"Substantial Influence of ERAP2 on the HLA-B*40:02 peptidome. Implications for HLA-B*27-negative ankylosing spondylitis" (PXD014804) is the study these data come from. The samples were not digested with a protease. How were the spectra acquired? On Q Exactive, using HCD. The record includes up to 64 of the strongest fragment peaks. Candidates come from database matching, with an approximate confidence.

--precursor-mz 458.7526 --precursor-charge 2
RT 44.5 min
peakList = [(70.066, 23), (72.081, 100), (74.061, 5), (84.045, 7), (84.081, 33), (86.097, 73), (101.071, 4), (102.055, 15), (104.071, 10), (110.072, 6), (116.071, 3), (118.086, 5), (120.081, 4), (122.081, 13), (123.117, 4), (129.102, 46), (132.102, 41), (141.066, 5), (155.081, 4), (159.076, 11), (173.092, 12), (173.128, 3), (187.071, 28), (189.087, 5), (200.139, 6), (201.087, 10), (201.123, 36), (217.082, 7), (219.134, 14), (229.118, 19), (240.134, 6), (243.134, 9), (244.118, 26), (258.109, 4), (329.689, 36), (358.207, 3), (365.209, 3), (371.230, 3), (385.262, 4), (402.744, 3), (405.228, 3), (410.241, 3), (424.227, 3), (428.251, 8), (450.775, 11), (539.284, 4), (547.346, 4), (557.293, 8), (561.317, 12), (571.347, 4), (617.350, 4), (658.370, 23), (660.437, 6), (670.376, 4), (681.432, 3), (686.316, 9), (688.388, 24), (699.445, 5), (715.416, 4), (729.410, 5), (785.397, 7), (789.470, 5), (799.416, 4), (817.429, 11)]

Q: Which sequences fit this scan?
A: VEAKVEEL
P(correct): 98%

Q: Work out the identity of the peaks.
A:
72.081  imm(V)
84.045  imm(E-H2O)
84.081  imm(K-NH3)
86.097  imm(L/I)
102.055  imm(E)
132.102  y1+
173.092  int EA-CO
200.139  int AK
201.087  int EA
201.123  a2+
229.118  b2+
243.134  y2-H2O+
410.241  b4-H2O+
428.251  b4+
617.350  y5+
670.376  y6-H2O+
688.388  y6+
785.397  b7+
799.416  y7-H2O+
817.429  y7+

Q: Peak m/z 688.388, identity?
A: m/z 688.388 is y6+: the last 6 residues (AKVEEL), charge 1+.

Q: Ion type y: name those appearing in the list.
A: y1, y5, y6 and y7.

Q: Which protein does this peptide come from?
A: Protein HTATIP2 (HTATIP2, Q9BUP3), residues 150 to 157.

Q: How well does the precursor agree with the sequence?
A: The deviation from the calculated m/z of 458.7529 is -0.7 ppm.